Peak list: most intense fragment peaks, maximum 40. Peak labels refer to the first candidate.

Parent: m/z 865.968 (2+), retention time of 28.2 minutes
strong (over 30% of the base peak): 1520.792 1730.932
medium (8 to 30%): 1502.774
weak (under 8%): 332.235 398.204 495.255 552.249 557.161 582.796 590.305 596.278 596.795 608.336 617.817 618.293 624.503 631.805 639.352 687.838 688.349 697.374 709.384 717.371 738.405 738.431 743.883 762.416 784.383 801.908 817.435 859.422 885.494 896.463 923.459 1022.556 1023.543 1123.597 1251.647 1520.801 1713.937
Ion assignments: b6 608.336; y11-NH3^2+ 617.817; y6 639.352; b7 709.384; y7 738.431; y15^2+ 817.435; y8 885.494; y9 1022.556; y10 1123.597; y11 1251.647; y14-H2O 1502.774; y14 1520.801; prec 1730.932
Sequence: PIPTAQTHFVNGHALK - 90%
Molecular formula: C79H123N23O21
Monoisotopic mass: 1729.9264 Da
Cleavages seen: 8 of 15
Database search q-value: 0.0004
Organism: Caulobacter vibrioides
Precursor neutral mass: 1729.921 Da
Specificity: one end was not made by the enzyme

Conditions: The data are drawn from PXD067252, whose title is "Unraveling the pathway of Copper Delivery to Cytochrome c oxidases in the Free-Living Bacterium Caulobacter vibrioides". In terms of species, the sample is from Caulobacter vibrioides NA1000. Experimental condition: strain: NA1000; material: whole cells. Cleavage enzyme: trypsin. The instrument used was timsTOF Pro.